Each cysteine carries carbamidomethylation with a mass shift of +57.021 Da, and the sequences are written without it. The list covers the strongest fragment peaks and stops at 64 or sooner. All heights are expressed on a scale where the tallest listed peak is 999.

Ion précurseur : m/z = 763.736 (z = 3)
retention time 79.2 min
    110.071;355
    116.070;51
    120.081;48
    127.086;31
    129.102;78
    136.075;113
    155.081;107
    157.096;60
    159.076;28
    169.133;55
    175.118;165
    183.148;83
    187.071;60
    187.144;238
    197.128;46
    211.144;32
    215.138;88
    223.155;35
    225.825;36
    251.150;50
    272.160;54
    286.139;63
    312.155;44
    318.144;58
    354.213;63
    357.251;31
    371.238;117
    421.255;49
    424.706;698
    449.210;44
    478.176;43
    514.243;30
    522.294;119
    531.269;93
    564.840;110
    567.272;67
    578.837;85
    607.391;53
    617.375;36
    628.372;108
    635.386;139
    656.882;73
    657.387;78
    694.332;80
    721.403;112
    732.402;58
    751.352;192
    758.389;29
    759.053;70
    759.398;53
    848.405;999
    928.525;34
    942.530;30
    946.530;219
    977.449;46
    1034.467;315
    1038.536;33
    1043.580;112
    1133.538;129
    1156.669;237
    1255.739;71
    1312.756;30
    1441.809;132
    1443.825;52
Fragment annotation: 848.405 (y7+), 424.706 (y7++), 110.071 (imm(H)), 1034.467 (y9+), 187.144 (a2+), 1156.669 (b11+), 946.530 (b9+), 751.352 (y6+), 175.118 (y1+), 635.386 (b6+), 1441.809 (b14+), 1133.538 (y10+), 522.294 (b10++), 371.238 (y3+), 136.075 (imm(Y)), 1043.580 (b10+), 721.403 (b14++), 628.372 (b12++), 155.081 (int. PG), 531.269 (y4+), 215.138 (b2+), 578.837 (b11++), 183.148 (int. PI-CO), 694.332 (y5+), 657.387 (b13++ isotope), 129.102 (int. VG-CO), 656.882 (b13++), 1255.739 (b12+), 567.272 (y10++), 354.213 (y3-NH3+), 286.139 (int. VGE), 187.071 (int. GE), 157.096 (int. VG), 318.144 (int. PGY), 272.160 (b3+), 607.391 (a6+), 251.150 (int. LH), 421.255 (int. GLLH), 977.449 (y8+), 197.128 (b2-H2O+), 312.155 (int. PVD), 449.210 (int. HPVD), 478.176 (int. PGYC), 617.375 (b6-H2O+), 223.155 (int. LH-CO), 928.525 (b9-H2O+), 211.144 (int. PI), 127.086 (int. PG-CO), 514.243 (y4-NH3+), 1312.756 (b13+), 159.076 (int. GE-CO)
Possible sequences:
1. TLGLLHPVDPIVGEPGYCPVR 0.99
Modified residues: only the fixed ones; Elemental formula: C104H165N27O29S; Calculated mass: 2288.1987 Da; Explained intensity: 91%; Bonds covered: 14 of 20; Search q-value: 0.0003; Source protein: Bromodomain-containing protein 7 (BRD7, Q9NPI1); Protein positions: 350-370; Species: Homo sapiens; Measured neutral mass: 2288.186 Da; Peptide ends: one end was not made by the enzyme; Order not shown by the fragments: T1-L2, L4-H6, P7-D9, P19-V20

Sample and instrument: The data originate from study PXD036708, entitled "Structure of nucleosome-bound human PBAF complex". Derived from Homo sapiens. Recorded for this sample: strain: Expi293F; material: purified recombinant PBAF complex bound to acetylated nucleosome; treatment: DSS cross-linking with ADP-BeF3. Proteins were subjected to digestion with trypsin. MS instrument: Q Exactive | fragmentation: HCD.